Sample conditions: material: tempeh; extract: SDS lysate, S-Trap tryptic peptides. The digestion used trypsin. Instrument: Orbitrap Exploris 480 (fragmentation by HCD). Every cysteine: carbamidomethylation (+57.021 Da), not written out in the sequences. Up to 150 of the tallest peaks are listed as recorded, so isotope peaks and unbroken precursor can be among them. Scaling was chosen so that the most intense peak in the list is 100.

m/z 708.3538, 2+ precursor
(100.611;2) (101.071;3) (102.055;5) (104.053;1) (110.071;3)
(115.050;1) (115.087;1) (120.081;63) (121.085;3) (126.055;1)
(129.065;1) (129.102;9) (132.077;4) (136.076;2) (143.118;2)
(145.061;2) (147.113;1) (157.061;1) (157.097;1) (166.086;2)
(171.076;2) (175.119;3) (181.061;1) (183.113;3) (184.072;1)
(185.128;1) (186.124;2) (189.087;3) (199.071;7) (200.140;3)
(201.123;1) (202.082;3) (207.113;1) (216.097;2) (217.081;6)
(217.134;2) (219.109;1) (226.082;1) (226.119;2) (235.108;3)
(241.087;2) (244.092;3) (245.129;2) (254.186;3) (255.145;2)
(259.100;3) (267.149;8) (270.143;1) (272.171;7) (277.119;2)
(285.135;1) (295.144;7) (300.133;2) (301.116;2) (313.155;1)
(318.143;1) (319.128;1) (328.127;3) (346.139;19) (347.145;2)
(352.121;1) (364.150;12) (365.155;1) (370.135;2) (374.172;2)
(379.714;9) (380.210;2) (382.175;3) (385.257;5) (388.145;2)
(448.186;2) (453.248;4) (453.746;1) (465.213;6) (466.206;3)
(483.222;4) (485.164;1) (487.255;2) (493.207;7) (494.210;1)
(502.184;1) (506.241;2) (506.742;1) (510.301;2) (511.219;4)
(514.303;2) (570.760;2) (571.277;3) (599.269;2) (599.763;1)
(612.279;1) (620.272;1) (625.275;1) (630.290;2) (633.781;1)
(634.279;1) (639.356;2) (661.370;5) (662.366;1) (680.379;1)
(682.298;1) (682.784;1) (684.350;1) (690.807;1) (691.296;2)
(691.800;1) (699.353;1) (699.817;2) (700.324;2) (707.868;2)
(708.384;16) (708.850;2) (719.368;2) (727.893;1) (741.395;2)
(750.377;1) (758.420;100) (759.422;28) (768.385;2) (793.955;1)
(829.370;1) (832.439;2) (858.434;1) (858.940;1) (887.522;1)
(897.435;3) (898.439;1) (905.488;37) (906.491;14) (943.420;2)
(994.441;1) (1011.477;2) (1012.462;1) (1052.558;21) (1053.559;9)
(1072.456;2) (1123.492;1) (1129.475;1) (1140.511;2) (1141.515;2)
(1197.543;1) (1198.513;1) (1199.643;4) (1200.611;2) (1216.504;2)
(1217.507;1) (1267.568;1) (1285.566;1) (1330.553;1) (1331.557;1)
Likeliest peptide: ESFFFPFELPR
Confidence: confident
Calculated mass: 1414.6921 Da
Precursor mass error: +0.6 ppm
Bonds covered: 9 of 10
Observed mass: 1414.693 Da
Order taken from the database: E1-S2
Peak labels: 175.119 y1, 272.171 y2, 385.257 y3, 514.303 y4, 661.370 y5, 758.420 y6, 379.714 y6++, 905.488 y7, 453.248 y7++, 1052.558 y8, 217.081 b2, 364.150 b3, 511.219 b4, 255.145 y2-NH3, 741.395 y6-NH3, 199.071 b2-H2O, 346.139 b3-H2O, 493.207 b4-H2O, 102.055 a1, 189.087 a2, 483.222 a4, 699.353 precursor-H2O++, 207.113 internal-SF-CO, 217.134 internal-FP-CO, 235.108 internal-SF, 245.129 internal-FP, 267.149 internal-FF-CO, 277.119 internal-FE, 295.144 internal-FF, 374.172 internal-PFE, 382.175 internal-SFF, 487.255 internal-PFEL, 120.081 F immonium, 121.085 F immonium iso1, 347.145 b3-H2O iso1, 365.155 b3 iso1, 453.746 y7++ iso1, 494.210 b4-H2O iso1, 759.422 y6 iso1, 906.491 y7 iso1, 1053.559 y8 iso1